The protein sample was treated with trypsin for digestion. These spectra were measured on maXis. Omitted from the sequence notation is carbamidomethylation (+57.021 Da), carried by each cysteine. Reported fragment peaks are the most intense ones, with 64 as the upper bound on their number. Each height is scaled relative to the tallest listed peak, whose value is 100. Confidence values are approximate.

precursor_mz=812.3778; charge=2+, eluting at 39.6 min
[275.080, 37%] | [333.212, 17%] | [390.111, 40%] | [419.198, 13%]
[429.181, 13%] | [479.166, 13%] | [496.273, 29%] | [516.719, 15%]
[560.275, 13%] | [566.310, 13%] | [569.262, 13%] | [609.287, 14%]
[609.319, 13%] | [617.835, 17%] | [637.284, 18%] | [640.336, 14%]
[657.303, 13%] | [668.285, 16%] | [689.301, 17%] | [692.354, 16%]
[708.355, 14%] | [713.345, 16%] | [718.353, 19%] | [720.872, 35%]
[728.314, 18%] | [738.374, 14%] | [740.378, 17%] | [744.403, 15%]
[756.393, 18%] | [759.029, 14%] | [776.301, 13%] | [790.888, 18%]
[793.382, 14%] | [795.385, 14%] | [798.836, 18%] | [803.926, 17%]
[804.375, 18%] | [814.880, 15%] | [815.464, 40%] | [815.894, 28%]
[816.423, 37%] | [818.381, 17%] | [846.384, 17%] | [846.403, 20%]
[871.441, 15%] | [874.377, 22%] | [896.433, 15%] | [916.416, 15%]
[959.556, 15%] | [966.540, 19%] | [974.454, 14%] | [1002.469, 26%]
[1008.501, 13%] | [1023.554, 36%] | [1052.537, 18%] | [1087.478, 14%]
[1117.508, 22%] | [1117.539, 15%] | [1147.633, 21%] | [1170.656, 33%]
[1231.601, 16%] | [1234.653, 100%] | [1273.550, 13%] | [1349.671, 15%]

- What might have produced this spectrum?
  NCDPNGPLM[Oxidation]LYVSK
Reliability: near certain

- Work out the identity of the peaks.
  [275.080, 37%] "b2" | [333.212, 17%] "y3" | [390.111, 40%] "b3" | [419.198, 13%] "?"
[429.181, 13%] "?" | [479.166, 13%] "?" | [496.273, 29%] "y4" | [516.719, 15%] "?"
[560.275, 13%] "?" | [566.310, 13%] "?" | [569.262, 13%] "?" | [609.287, 14%] "?"
[609.319, 13%] "y11-NH3^2" | [617.835, 17%] "y11^2" | [637.284, 18%] "?" | [640.336, 14%] "?"
[657.303, 13%] "?" | [668.285, 16%] "?" | [689.301, 17%] "?" | [692.354, 16%] "?"
[708.355, 14%] "?" | [713.345, 16%] "?" | [718.353, 19%] "?" | [720.872, 35%] "?"
[728.314, 18%] "?" | [738.374, 14%] "y6-H2O" | [740.378, 17%] "?" | [744.403, 15%] "?"
[756.393, 18%] "y6" | [759.029, 14%] "?" | [776.301, 13%] "?" | [790.888, 18%] "?"
[793.382, 14%] "?" | [795.385, 14%] "?" | [798.836, 18%] "?" | [803.926, 17%] "?"
[804.375, 18%] "?" | [814.880, 15%] "?" | [815.464, 40%] "?" | [815.894, 28%] "?"
[816.423, 37%] "?" | [818.381, 17%] "?" | [846.384, 17%] "?" | [846.403, 20%] "?"
[871.441, 15%] "?" | [874.377, 22%] "?" | [896.433, 15%] "?" | [916.416, 15%] "?"
[959.556, 15%] "y9-CH4SO" | [966.540, 19%] "y8" | [974.454, 14%] "?" | [1002.469, 26%] "?"
[1008.501, 13%] "?" | [1023.554, 36%] "y9" | [1052.537, 18%] "?" | [1087.478, 14%] "?"
[1117.508, 22%] "?" | [1117.539, 15%] "?" | [1147.633, 21%] "?" | [1170.656, 33%] "y11-CH4SO"
[1231.601, 16%] "?" | [1234.653, 100%] "y11" | [1273.550, 13%] "b11-H2O" | [1349.671, 15%] "y12"

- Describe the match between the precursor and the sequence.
  Since the calculated m/z is 812.3789, the error works out to -1.4 ppm.

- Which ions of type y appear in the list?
  y3, y4, y6, y8, y9, y11 and y12.